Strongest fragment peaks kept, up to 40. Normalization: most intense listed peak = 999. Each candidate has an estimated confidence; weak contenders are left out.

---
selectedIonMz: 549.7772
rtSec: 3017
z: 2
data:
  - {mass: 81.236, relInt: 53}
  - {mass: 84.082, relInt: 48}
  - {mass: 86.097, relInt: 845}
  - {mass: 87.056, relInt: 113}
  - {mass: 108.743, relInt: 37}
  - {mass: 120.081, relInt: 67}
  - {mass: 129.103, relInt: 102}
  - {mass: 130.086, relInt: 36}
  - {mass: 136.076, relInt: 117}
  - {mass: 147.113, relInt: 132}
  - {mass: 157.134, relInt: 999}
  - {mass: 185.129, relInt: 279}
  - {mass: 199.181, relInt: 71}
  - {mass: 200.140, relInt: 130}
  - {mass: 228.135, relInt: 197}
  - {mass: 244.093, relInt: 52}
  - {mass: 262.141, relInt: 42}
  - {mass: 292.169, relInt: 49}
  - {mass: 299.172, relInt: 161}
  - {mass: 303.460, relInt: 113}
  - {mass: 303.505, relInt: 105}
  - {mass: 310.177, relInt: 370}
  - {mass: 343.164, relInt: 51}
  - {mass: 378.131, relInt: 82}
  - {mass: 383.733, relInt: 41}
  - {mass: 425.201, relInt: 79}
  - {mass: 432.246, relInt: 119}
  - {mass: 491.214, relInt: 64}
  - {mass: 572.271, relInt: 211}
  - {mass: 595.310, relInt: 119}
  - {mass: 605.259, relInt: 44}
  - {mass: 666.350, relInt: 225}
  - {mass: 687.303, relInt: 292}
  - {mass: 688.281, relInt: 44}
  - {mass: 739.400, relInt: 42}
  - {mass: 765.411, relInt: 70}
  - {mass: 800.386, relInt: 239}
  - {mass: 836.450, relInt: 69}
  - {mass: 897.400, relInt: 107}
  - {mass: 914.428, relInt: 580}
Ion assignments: 147.113 y1 +K; 310.177 y2 +Y; 425.201 y3 +D; 572.271 y4 +F; 687.303 y5 +D; 800.386 y6 +L; 914.428 y7 +N; 185.129 b2 +AL; 299.172 b3 +N; 129.103 y1-H2O; 130.086 y1-NH3; 292.169 y2-H2O; 897.400 y7-NH3; 157.134 a2; 200.140 LN-CO internal; 228.135 LN internal; 343.164 NLD internal; 378.131 DFD internal; 491.214 LDFD internal; 84.082 K-NH3 immonium; 86.097 L/I immonium; 87.056 N immonium; 120.081 F immonium; 136.076 Y immonium
Proposed peptide: ALNLDFDYK - 99%
Molecular formula: C51H75N11O16
Bonds covered: 7 of 8
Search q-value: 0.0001
Organism: Drosophila melanogaster
Neutral mass: 1097.540 Da

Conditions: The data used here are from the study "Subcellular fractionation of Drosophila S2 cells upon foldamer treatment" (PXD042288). Source organism: Drosophila melanogaster. Sample details: material: cultured cells; medium: Schneider's Drosophila medium; time: 48 h. The enzyme used for digestion was trypsin. Acquisition details: instrument Q Exactive HF, fragmentation HCD.